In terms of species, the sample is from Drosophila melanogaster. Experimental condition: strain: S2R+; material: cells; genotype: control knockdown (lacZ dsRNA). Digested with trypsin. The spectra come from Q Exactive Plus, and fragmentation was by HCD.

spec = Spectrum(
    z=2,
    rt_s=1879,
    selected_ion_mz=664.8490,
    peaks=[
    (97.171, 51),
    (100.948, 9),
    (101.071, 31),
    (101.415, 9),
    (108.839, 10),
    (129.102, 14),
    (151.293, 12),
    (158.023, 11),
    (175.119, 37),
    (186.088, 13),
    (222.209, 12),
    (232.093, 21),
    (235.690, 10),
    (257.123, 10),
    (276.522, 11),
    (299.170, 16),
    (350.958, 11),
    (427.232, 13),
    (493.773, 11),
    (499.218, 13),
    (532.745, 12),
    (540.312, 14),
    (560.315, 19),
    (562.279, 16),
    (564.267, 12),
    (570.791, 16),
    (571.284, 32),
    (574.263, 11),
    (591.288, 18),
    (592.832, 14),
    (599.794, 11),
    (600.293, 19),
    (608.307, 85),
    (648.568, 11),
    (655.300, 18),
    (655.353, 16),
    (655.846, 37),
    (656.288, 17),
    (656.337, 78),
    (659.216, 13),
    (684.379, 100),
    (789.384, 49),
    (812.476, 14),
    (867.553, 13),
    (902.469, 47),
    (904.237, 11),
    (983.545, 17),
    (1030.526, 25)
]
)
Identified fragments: 175.119 [y1 +R] | 560.315 [y4 +EQK] | 789.384 [y6 +ND] | 902.469 [y7 +L] | 1030.526 [y8 +Q] | 608.307 [y10²⁺ +GQ] | 299.170 [b3 +IGQ] | 427.232 [b4 +Q] | 540.312 [b5 +L] | 570.791 [y9-H2O²⁺] | 571.284 [y9-NH3²⁺] | 599.794 [y10-NH3²⁺] | 655.846 [prec-H2O²⁺] | 656.337 [prec-NH3²⁺] | 186.088 [int(GQ)] | 257.123 [int(QQ)] | 101.071 [imm(Q)]
Putative peptide: IGQQLNDEQKR, probability 0.99
Modified residues: none
Precursor mass error: -0.7 ppm
Bond coverage: 6 of 10
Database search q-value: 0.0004
Measured neutral mass: 1327.683 Da